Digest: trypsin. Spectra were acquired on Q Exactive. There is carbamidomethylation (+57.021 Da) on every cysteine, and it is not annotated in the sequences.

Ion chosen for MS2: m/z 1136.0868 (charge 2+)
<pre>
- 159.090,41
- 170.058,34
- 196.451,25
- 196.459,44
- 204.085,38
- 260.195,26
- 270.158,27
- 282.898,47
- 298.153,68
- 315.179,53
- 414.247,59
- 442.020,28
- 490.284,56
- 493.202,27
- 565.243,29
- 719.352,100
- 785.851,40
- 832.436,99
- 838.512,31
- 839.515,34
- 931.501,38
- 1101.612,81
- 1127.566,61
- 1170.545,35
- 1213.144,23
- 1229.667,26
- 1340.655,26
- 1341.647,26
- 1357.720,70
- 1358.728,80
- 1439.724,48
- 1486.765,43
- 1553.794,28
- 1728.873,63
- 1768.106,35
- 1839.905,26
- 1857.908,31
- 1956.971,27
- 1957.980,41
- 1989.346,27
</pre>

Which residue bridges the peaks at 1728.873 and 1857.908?
It works out to 129.035, which fits glutamate (E) (residue mass 129.043).

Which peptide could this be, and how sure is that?
WKVENQEGAQGLVINDTELK
How sure: very strong, 99%

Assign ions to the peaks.
immonium W (159.09), y2 (260.20), b2-NH3 (298.15), b2 (315.18), b3 (414.25), y4 (490.28), y6 (719.35), y7 (832.44), y8 (931.50), y10 (1101.61), parent-NH3++ (1127.57), b10 (1170.55), y11 (1229.67), b12 (1340.66), y13 (1357.72), y13 13C (1358.73), b13 (1439.72), y14 (1486.77), y16 (1728.87), y17-H2O (1839.91), y17 (1857.91), y18 (1956.97), y18 13C (1957.98)